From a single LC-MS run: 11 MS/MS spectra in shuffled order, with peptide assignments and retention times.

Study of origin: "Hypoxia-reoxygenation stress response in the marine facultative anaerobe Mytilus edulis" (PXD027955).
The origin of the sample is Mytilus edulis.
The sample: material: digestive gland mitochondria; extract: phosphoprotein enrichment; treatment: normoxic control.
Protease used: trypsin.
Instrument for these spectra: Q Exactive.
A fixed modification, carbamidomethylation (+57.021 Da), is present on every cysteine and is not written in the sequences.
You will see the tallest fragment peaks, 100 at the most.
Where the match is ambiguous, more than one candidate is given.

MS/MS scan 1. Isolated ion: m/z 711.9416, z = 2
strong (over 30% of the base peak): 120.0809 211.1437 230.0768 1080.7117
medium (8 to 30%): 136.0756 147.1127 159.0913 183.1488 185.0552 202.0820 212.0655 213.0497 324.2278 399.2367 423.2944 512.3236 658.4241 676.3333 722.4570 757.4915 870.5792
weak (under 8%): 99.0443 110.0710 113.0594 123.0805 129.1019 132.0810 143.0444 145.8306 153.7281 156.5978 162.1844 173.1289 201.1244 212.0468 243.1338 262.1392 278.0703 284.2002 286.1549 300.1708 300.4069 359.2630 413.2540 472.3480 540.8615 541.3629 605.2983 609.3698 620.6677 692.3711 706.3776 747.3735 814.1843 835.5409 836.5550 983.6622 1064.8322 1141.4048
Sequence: DNLPLIVWLIVK
Confidence in the match: high, 99%
Next best: none
Peaks accounted for: 129.1019 = y1-H2O | 147.1127 = y1 | 159.0913 = immonium W | 183.1488 = internal-LP-CO | 202.0820 = a2 | 211.1437 = internal-LP | 212.0655 = b2-H2O | 213.0497 = b2-NH3 | 230.0768 = b2 | 286.1549 = internal-VW | 300.1708 = internal-WL | 324.2278 = internal-LPL | 359.2630 = y3 | 399.2367 = internal-IVW | 413.2540 = internal-WLI | 423.2944 = internal-PLIV | 472.3480 = y4 | 512.3236 = internal-LIVW | 540.8615 = y9^2 | 541.3629 = y9^2 M+1 | 609.3698 = internal-PLIVW | 658.4241 = y5 | 722.4570 = internal-PLIVWL | 757.4915 = y6 | 870.5792 = y7 | 983.6622 = y8 | 1080.7117 = y9
Recorded at 153.0 min

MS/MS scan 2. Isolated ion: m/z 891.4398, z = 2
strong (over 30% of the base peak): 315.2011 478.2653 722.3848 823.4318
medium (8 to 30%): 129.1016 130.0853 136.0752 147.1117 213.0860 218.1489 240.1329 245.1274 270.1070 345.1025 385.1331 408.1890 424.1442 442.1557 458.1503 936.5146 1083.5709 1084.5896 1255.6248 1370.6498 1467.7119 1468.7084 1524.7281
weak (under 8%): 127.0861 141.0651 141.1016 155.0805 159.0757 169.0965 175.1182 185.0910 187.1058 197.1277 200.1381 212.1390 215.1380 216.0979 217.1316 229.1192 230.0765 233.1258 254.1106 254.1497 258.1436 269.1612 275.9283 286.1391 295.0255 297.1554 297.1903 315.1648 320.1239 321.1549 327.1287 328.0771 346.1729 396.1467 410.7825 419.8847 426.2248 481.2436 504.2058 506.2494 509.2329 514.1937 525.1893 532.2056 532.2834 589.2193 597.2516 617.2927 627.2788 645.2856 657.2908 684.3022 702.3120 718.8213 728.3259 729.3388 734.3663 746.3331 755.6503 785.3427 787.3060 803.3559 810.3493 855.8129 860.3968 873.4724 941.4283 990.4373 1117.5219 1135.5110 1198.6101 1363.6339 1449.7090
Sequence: GTVGPDGDFLTPFYPAK
Confidence in the match: high, 99%
Next best: none
Peaks accounted for: 127.0861 = internal-GP-CO | 129.1016 = y1-H2O | 130.0853 = y1-NH3 | 136.0752 = immonium Y | 141.0651 = b2-H2O | 141.1016 = internal-PA-CO | 147.1117 = y1 | 155.0805 = internal-GP | 159.0757 = b2 | 169.0965 = internal-PA | 185.0910 = internal-PD-CO | 197.1277 = internal-LT-H2O | 200.1381 = y2-H2O | 213.0860 = internal-PD | 215.1380 = internal-LT | 217.1316 = internal-PF-CO | 218.1489 = y2 | 240.1329 = b3-H2O | 245.1274 = internal-PF | 254.1497 = internal-VGP | 258.1436 = b3 | 270.1070 = internal-GPD | 297.1554 = b4-H2O | 297.1903 = y3-H2O | 315.1648 = b4 | 315.2011 = y3 | 320.1239 = internal-GDF | 327.1287 = internal-GPDG | 346.1729 = internal-TPF | 385.1331 = internal-PDGD | 408.1890 = internal-PFY | 478.2653 = y4 | 509.2329 = b6-H2O | 645.2856 = internal-PDGDFL | 722.3848 = y6 | 823.4318 = y7 | 936.5146 = y8 | 941.4283 = b10-H2O | 1198.6101 = y10 | 1255.6248 = y11 | 1370.6498 = y12 | 1449.7090 = y13-H2O | 1467.7119 = y13 | 1468.7084 = y13 M+1 | 1524.7281 = y14
Recorded at 120.1 min

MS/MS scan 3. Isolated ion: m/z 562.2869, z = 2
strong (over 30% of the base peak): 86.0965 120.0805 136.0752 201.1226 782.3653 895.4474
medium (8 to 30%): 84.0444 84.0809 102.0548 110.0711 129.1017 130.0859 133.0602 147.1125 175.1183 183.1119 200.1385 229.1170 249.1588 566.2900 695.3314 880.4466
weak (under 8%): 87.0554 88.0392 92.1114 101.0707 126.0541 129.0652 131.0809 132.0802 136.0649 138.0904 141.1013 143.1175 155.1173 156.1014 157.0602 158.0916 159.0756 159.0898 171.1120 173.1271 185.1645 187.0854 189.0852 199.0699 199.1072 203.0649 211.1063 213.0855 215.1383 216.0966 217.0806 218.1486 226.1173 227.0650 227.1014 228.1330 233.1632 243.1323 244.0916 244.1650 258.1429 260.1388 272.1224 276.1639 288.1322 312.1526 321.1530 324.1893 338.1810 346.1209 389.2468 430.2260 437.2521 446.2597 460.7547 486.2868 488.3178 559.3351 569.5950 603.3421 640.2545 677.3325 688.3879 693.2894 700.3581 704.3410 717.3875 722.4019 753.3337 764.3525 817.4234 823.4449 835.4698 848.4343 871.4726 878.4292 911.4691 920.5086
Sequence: EVLSEEVYR
Confidence in the match: high, 99%
Next best: none
Peaks accounted for: 84.0444 = immonium E-H2O | 86.0965 = immonium L/I | 102.0548 = a1 | 136.0752 = immonium Y | 158.0916 = y1-NH3 | 175.1183 = y1 | 189.0852 = internal-SE-CO | 199.0699 = internal-SE-H2O | 201.1226 = a2 | 211.1063 = b2-H2O | 217.0806 = internal-SE | 229.1170 = b2 | 321.1530 = y2-NH3 | 324.1893 = b3-H2O | 338.1810 = y2 | 346.1209 = internal-SEE | 437.2521 = y3 | 566.2900 = y4 | 695.3314 = y5 | 764.3525 = y6-H2O | 782.3653 = y6 | 878.4292 = y7-NH3 | 895.4474 = y7
Recorded at 63.6 min

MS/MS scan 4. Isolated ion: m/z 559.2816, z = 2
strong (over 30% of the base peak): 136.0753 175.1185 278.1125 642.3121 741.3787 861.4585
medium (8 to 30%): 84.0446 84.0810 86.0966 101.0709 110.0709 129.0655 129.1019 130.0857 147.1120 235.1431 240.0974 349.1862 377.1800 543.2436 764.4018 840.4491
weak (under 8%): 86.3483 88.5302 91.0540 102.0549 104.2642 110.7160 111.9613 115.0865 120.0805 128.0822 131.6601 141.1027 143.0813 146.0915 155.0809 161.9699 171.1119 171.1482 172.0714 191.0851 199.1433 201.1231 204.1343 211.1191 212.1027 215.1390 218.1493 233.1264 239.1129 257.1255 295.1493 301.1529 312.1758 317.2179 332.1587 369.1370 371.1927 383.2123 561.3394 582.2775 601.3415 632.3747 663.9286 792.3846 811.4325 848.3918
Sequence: GGYVVVCAHR
Confidence in the match: high, 99%
Next best: none
Peaks accounted for: 110.0709 = immonium H | 136.0753 = immonium Y | 171.1482 = internal-VV-CO | 175.1185 = y1 | 199.1433 = internal-VV | 278.1125 = b3 | 295.1493 = y2-NH3 | 312.1758 = y2 | 349.1862 = a4 | 371.1927 = y6^2 | 377.1800 = b4 | 383.2123 = y3 | 543.2436 = y4 | 642.3121 = y5 | 741.3787 = y6 | 840.4491 = y7
Recorded at 29.7 min

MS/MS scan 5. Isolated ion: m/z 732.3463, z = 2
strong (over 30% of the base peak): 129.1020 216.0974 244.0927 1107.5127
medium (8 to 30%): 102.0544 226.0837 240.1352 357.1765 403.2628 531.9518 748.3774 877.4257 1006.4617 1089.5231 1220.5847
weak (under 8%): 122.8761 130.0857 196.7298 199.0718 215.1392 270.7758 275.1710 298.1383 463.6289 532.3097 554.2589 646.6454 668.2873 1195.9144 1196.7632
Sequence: NEITEESEEKQK
Confidence in the match: high, 99%
Next best: none
Peaks accounted for: 102.0544 = immonium E | 129.1020 = y1-H2O | 130.0857 = y1-NH3 | 215.1392 = internal-IT | 216.0974 = a2 | 226.0837 = b2-H2O | 244.0927 = b2 | 275.1710 = y2 | 357.1765 = b3 | 403.2628 = y3 | 532.3097 = y4 | 554.2589 = y9^2 | 748.3774 = y6 | 877.4257 = y7 | 1006.4617 = y8 | 1107.5127 = y9 | 1220.5847 = y10
Recorded at 19.7 min

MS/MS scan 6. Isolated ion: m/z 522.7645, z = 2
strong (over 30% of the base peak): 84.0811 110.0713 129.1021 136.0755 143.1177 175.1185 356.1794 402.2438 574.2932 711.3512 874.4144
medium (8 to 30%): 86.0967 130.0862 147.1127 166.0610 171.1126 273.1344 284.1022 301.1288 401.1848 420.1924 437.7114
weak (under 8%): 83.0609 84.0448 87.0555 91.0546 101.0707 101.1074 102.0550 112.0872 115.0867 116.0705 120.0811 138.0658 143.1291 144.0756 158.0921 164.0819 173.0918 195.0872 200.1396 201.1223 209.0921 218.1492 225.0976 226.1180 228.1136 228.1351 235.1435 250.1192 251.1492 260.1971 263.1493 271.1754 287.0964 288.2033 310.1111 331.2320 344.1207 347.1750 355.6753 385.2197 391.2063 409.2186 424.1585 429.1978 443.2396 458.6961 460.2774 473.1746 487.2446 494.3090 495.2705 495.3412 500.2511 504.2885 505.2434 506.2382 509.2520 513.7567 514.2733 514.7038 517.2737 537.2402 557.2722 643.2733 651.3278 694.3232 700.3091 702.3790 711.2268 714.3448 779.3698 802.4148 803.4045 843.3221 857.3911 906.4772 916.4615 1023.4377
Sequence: AVYHGDNLR
Confidence in the match: high, 99%
Next best: none
Peaks accounted for: 86.0967 = immonium L/I | 87.0555 = immonium N | 110.0713 = immonium H | 112.0872 = immonium R-NH3 | 136.0755 = immonium Y | 143.1177 = a2 | 158.0921 = y1-NH3 | 171.1126 = b2 | 175.1185 = y1 | 195.0872 = internal-HG | 200.1396 = internal-NL-CO | 228.1351 = internal-NL | 271.1754 = y2-NH3 | 273.1344 = internal-YH-CO | 287.0964 = internal-GDN | 288.2033 = y2 | 301.1288 = internal-YH | 310.1111 = internal-HGD | 347.1750 = y6-H2O^2 | 356.1794 = y6^2 | 385.2197 = y3-NH3 | 402.2438 = y3 | 424.1585 = internal-HGDN | 429.1978 = y7-NH3^2 | 437.7114 = y7^2 | 473.1746 = internal-YHGD | 487.2446 = y8^2 | 513.7567 = precursor-H2O^2 | 517.2737 = y4 | 557.2722 = y5-NH3 | 574.2932 = y5 | 694.3232 = y6-NH3 | 711.3512 = y6 | 857.3911 = y7-NH3 | 874.4144 = y7
Recorded at 20.1 min

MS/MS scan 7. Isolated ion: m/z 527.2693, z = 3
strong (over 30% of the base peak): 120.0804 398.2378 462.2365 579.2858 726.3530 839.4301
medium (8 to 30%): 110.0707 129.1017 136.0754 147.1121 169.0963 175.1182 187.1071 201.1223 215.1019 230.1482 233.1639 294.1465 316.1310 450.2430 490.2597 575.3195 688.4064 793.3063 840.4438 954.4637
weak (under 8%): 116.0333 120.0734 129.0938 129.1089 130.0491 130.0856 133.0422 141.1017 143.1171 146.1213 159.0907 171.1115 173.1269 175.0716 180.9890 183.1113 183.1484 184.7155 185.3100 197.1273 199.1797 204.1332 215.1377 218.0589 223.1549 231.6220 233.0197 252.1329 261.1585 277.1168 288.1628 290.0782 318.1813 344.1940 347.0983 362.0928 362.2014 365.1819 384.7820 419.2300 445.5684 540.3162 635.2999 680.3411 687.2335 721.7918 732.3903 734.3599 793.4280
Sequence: FGLEGCEVLIPAM(+15.99)K
Confidence in the match: high, 98%
Next best: none
Peaks accounted for: 120.0804 = immonium F | 129.1017 = y1-H2O | 130.0856 = y1-NH3 | 133.0422 = immonium C(cam) | 147.1121 = y1 | 230.1482 = y2-CH4SO | 231.6220 = y4^2 | 277.1168 = y2-NH3 | 288.1628 = y5^2 | 294.1465 = y2 | 316.1310 = internal-PAM(+15.99) | 318.1813 = b3 | 347.0983 = internal-EGC | 365.1819 = y3 | 398.2378 = y4-CH4SO | 450.2430 = y8-NH3^2 | 462.2365 = y4 | 575.3195 = y5 | 688.4064 = y6 | 793.3063 = b7
Recorded at 101.6 min

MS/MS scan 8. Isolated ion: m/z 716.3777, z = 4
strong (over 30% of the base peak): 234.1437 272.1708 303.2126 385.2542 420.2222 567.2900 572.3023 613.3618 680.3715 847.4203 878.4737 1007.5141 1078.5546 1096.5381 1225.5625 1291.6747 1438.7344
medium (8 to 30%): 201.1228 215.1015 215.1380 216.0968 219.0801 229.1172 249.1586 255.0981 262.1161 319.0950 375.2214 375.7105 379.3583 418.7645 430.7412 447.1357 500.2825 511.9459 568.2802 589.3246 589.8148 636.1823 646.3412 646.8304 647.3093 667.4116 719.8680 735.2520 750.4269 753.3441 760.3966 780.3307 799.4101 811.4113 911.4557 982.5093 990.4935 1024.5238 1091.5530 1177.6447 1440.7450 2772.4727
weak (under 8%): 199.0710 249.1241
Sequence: LSKENPLENLNTAFNVAEQHLDIPR
Confidence in the match: high, 99%
Next best: none
Peaks accounted for: 201.1228 = b2 | 216.0968 = internal-NT | 229.1172 = internal-LD | 262.1161 = internal-FN | 272.1708 = y2 | 375.7105 = y6^2 | 385.2542 = y3 | 430.7412 = y7-H2O^2 | 500.2825 = y4 | 572.3023 = b5 | 589.3246 = y10^2 | 613.3618 = y5 | 646.3412 = y11^2 | 719.8680 = y12^2 | 750.4269 = y6 | 878.4737 = y7 | 990.4935 = y8-NH3 | 1007.5141 = y8 | 1078.5546 = y9 | 1177.6447 = y10 | 1291.6747 = y11 | 1438.7344 = y12
Recorded at 129.1 min

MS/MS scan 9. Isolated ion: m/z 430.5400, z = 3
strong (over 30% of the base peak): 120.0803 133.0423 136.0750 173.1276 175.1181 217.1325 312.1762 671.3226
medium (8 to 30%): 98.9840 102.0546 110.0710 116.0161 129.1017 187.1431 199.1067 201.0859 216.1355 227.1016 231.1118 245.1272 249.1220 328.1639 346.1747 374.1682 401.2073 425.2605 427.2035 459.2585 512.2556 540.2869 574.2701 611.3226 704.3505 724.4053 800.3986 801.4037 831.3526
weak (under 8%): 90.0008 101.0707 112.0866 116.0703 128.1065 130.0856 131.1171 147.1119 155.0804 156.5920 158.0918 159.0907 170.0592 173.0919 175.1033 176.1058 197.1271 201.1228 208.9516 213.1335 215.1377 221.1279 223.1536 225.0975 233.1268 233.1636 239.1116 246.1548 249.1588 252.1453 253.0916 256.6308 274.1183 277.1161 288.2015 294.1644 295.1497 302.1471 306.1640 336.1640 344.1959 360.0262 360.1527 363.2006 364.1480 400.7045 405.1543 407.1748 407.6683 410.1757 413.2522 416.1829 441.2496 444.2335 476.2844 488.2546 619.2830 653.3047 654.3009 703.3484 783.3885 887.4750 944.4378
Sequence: PFTICPFDHR
Confidence in the match: high, 99%
Next best: none
Peaks accounted for: 110.0710 = immonium H | 112.0866 = immonium R-NH3 | 120.0803 = immonium F | 133.0423 = immonium C(cam) | 156.5920 = y2^2 | 158.0918 = y1-NH3 | 175.1181 = y1 | 187.1431 = internal-TI-CO | 197.1271 = internal-TI-H2O | 215.1377 = internal-TI | 217.1325 = a2 | 221.1279 = internal-FT-CO | 225.0975 = internal-DH-CO | 231.1118 = internal-FT-H2O | 245.1272 = b2 | 249.1220 = internal-FT | 253.0916 = internal-DH | 274.1183 = internal-IC | 294.1644 = y2-H2O | 295.1497 = y2-NH3 | 312.1762 = y2 | 328.1639 = b3-H2O | 336.1640 = y5^2 | 346.1747 = b3 | 360.1527 = internal-PFD | 405.1543 = internal-CPF | 407.1748 = y6-H2O^2 | 407.6683 = y6-NH3^2 | 410.1757 = y3-NH3 | 416.1829 = y6^2 | 427.2035 = y3 | 441.2496 = b4-H2O | 459.2585 = b4 | 574.2701 = y4 | 619.2830 = b5 | 654.3009 = y5-NH3 | 671.3226 = y5 | 831.3526 = y6 | 944.4378 = y7
Recorded at 77.5 min

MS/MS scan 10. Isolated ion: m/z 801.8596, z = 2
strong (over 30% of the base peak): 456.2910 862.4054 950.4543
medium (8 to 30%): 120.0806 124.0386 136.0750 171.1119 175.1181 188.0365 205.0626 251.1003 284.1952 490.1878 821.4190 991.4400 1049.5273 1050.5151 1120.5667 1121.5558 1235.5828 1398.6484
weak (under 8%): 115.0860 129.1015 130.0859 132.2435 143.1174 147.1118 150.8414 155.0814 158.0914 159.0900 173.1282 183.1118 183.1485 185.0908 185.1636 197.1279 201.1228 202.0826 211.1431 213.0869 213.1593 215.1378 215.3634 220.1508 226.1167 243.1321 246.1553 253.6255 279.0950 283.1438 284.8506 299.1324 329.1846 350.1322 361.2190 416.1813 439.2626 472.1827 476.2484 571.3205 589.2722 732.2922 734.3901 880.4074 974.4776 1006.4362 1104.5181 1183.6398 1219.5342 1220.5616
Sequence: GM(+15.99)YDAVESYDPLAR
Confidence in the match: high, 99%
Next best: none
Peaks accounted for: 136.0750 = immonium Y | 158.0914 = y1-NH3 | 175.1181 = y1 | 183.1485 = internal-PL-CO | 185.0908 = internal-DP-CO | 205.0626 = b2 | 211.1431 = internal-PL | 213.0869 = internal-DP | 246.1553 = y2 | 251.1003 = internal-SY | 279.0950 = internal-YD | 350.1322 = internal-YDA | 439.2626 = y4-NH3 | 456.2910 = y4 | 490.1878 = b5-CH4SO | 571.3205 = y5 | 734.3901 = y6 | 821.4190 = y7 | 950.4543 = y8 | 1049.5273 = y9 | 1120.5667 = y10 | 1235.5828 = y11 | 1398.6484 = y12
Probable co-eluting peptide: AVLVDLEPGTMDSVR (2+, m/z 801.41): 171.1119 = b2 | 284.1952 = b3 | 361.2190 = y3 | 476.2484 = y4 | 862.4054 = y8
Recorded at 99.5 min

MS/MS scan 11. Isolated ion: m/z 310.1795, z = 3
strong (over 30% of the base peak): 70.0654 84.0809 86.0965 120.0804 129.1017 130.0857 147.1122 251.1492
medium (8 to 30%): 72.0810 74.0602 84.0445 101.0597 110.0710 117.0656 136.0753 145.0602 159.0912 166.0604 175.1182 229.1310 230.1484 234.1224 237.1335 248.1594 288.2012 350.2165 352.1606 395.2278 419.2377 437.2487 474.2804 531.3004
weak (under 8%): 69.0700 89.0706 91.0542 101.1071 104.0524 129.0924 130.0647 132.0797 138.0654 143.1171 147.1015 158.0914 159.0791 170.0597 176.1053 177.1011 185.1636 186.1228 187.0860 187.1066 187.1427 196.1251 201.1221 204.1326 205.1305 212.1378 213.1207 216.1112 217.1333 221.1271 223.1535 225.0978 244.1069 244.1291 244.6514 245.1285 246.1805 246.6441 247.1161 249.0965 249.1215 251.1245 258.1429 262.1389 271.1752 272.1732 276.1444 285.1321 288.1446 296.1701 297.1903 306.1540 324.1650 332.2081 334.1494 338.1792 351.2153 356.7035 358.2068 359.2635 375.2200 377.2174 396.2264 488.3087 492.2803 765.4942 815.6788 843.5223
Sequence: IHVSPFTK
Confidence in the match: high, 99%
Next best: none
Peaks accounted for: 70.0654 = immonium P | 72.0810 = immonium V | 74.0602 = y1^2 | 84.0809 = immonium K-NH3 | 86.0965 = immonium L/I | 101.1071 = immonium K | 110.0710 = immonium H | 120.0804 = immonium F | 129.1017 = y1-H2O | 130.0857 = y1-NH3 | 147.1122 = y1 | 187.1066 = internal-VS | 217.1333 = internal-PF-CO | 221.1271 = internal-FT-CO | 223.1535 = a2 | 230.1484 = y2-H2O | 237.1335 = internal-HV | 245.1285 = internal-PF | 246.6441 = y4^2 | 248.1594 = y2 | 249.1215 = internal-FT | 251.1492 = b2 | 306.1540 = internal-HVS-H2O | 324.1650 = internal-HVS | 332.2081 = b3-H2O | 350.2165 = b3 | 377.2174 = y3-H2O | 395.2278 = y3 | 419.2377 = b4-H2O | 437.2487 = b4 | 492.2803 = y4
Recorded at 40.6 min